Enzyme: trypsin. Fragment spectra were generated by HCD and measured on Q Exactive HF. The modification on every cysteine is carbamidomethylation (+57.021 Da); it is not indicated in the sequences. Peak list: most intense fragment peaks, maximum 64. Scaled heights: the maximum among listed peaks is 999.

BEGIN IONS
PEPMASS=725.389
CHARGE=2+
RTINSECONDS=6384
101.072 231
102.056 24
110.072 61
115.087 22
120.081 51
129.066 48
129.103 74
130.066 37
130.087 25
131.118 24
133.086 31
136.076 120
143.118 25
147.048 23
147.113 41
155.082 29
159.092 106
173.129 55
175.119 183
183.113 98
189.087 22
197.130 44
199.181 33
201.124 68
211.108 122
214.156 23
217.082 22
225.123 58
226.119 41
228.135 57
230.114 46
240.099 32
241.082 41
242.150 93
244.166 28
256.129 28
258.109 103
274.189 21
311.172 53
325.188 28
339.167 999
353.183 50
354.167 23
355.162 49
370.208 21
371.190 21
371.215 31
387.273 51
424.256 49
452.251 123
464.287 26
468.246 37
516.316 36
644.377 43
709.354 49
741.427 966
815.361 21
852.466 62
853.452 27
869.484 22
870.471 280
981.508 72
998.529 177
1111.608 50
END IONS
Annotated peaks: y1 +R 175.119 | y3 +VI 387.273 | y5 +EQ 644.377 | y6 +P 741.427 | y6²⁺ 371.215 | y7 +E 870.471 | b3 +EGA 258.109 | b4 +P 355.162 | b7 +KPE 709.354 | y7-H2O 852.466 | b3-H2O 240.099 | a1 102.056 | a3 230.114 | int(GAP) 226.119 | int(PKPE) 452.251 | imm Q 101.072
Best hit: EGAPKPEPEQVIR
Match confidence: very high, 98%
PTMs: none
Monoisotopic mass: 1448.7623 Da
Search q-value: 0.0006
Residues whose order the peaks leave open: E1-A3, K5-P6, E9-Q10, V11-I12